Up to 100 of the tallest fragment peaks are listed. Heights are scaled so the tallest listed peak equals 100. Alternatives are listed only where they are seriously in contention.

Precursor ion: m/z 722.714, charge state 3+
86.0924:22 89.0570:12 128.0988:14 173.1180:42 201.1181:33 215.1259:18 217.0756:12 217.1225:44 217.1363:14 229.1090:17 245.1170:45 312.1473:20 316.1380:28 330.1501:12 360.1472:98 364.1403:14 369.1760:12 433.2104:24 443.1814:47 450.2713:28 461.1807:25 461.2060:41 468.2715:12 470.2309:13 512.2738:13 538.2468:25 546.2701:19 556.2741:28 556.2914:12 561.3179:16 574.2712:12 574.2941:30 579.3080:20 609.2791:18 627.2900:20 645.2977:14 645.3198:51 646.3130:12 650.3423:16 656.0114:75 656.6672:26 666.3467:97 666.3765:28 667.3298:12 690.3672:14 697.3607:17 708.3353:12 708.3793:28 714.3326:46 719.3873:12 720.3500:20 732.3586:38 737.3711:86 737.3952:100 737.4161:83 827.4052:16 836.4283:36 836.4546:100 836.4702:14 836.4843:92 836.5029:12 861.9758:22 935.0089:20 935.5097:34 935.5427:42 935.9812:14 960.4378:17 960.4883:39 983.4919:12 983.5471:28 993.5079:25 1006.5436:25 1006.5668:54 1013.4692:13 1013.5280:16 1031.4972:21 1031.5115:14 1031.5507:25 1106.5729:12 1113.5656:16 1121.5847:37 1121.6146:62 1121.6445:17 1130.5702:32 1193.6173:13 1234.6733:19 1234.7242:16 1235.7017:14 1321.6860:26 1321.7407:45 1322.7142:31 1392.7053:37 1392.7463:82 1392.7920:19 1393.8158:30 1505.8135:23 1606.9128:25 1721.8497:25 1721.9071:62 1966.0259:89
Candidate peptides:
1) VTPFDTLASIDAVVASEFRK (prob. 0.99)
Mods: none; Molecular formula: C98H156N24O31; Theoretical neutral mass: 2165.1368 Da; Explained intensity: 30%; Bonds covered: 13 of 19; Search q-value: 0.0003; Residues whose order the peaks leave open: V1-T2, D5-T6, S16-K20
Ions assigned:
ion	m/z
int(TPFD)	461.2060
y8 2+	468.2715
y4-H2O	561.3179
int(PFDTLA)	645.3198
y18 3+	656.0114
y5	666.3467
y6-H2O	719.3873
y6	737.3952
y7	836.4702
y17 2+	935.0089
y17 2+ isotope	935.5097
y8	935.5427
y9	1006.5668
y10	1121.5847
y11	1234.6733
y12	1321.6860
y13	1392.7463
y14	1505.8135
y16	1721.9071
y18	1966.0259

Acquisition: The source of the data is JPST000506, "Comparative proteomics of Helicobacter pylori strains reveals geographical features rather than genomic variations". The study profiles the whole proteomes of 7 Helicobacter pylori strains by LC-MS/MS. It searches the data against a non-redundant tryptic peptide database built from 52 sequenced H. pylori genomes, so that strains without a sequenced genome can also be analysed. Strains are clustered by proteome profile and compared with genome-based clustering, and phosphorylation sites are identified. Protein digestion was performed with trypsin.